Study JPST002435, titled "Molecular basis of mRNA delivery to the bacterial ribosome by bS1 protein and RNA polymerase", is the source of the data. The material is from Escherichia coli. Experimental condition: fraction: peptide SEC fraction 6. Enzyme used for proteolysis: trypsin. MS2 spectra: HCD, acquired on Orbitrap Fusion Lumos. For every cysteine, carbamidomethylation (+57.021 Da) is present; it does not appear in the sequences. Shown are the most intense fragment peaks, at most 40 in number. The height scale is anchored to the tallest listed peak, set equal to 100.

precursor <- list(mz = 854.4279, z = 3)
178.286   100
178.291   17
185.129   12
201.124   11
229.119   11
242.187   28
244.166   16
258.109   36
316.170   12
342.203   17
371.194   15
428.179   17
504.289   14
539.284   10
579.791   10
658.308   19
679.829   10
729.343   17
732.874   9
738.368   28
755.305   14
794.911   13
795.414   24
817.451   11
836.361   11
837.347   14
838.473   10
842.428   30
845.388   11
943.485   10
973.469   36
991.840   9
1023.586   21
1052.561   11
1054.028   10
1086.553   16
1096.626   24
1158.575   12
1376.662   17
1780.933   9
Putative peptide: LDIATGETVEFAEVLMIAN[Ammonia-loss]GEEVK (doubtful)
Observed mass: 2560.262 Da
What each peak is:
m/z 973.469: y9
m/z 842.428: y8
m/z 658.308: y6
m/z 729.343: y7
m/z 1376.662: b13
m/z 342.203: b3
m/z 1086.553: y10
m/z 1158.575: b11-H2O
m/z 316.170: int. MIA
m/z 229.119: b2
m/z 201.124: a2